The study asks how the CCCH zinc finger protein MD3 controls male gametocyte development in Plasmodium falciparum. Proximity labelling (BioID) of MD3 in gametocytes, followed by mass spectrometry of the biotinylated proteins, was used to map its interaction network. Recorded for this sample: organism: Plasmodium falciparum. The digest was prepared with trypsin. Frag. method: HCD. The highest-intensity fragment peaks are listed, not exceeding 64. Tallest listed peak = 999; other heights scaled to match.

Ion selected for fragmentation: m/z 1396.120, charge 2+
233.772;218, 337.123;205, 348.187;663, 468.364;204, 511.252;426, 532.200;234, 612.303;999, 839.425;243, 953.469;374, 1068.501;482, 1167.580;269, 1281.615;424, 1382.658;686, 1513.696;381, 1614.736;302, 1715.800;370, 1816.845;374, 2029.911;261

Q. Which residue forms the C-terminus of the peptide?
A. K (lysine).

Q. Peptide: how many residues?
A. 25 residues long.

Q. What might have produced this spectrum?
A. NVSNSNETETTTMTNVDNNITYNSK
Chance of being right: 0.99
Alternatives: none found

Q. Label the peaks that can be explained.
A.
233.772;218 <unassigned>, 337.123;205 <unassigned>, 348.187;663 <y(3)>, 468.364;204 <unassigned>, 511.252;426 <y(4)>, 532.200;234 <unassigned>, 612.303;999 <y(5)>, 839.425;243 <y(7)>, 953.469;374 <y(8)>, 1068.501;482 <y(9)>, 1167.580;269 <y(10)>, 1281.615;424 <y(11)>, 1382.658;686 <y(12)>, 1513.696;381 <y(13)>, 1614.736;302 <y(14)>, 1715.800;370 <y(15)>, 1816.845;374 <y(16)>, 2029.911;261 <y(18)-NH3>

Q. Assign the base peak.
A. Peak at m/z 612.303, assigned y(5): the last 5 residues (TYNSK), charge 1+.

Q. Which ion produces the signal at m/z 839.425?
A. The ion y(7) gives the peak at m/z 839.425; it corresponds to the last 7 residues (NITYNSK), charge 1+.

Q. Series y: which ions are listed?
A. y3, y4, y5, y7, y8, y9, y10, y11, y12, y13, y14, y15 and y16.

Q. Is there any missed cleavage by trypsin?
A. Missed cleavages: none.